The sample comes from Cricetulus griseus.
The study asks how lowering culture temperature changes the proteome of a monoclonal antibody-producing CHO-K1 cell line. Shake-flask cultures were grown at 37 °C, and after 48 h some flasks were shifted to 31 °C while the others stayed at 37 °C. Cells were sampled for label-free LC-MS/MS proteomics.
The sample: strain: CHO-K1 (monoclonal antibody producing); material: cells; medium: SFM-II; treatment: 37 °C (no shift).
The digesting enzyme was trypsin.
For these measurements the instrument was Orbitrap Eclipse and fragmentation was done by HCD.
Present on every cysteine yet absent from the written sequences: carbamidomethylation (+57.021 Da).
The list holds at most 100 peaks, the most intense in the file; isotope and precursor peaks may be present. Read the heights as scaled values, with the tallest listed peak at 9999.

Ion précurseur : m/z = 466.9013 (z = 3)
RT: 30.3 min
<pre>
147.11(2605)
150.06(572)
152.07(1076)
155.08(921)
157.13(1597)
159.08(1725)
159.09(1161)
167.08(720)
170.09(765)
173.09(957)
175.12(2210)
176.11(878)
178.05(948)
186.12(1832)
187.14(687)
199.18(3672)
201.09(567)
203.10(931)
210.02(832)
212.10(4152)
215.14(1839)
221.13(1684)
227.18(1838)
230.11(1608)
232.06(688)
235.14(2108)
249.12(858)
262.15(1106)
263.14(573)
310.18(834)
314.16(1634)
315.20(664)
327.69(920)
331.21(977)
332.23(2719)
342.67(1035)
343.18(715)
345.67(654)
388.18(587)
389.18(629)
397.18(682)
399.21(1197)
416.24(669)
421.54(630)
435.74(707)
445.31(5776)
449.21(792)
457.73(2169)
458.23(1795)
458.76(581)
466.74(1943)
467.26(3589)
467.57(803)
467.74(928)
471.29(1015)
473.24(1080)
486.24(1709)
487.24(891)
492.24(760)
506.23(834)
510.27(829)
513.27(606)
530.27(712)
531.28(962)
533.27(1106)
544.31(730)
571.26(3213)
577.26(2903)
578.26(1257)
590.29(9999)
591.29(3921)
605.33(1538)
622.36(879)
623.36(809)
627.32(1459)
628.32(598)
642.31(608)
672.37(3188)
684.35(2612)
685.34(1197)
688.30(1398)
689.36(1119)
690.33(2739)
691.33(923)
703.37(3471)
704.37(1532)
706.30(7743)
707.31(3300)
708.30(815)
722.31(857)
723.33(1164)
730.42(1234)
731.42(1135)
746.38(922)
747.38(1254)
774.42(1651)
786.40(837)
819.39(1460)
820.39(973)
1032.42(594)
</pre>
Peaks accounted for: {"175.12": "y1", "262.15": "y2", "473.24": "y5", "530.27": "y6", "627.32": "y7", "314.16": "y7++", "457.73": "y10++", "388.18": "b4", "685.34": "b7", "343.18": "b7++", "492.24": "b11++", "458.23": "y10++ 13C", "628.32": "y7 13C"}
Proposed peptide: GSKDPLSSPGGPGSR
P(correct): 90%
Next best: nothing close
Modifications: none
Explained intensity: 10%
Backbone bonds with an ion: 9 of 14
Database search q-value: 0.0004
Residues the ladder does not order: G1-D4, L6-S7, P12-G13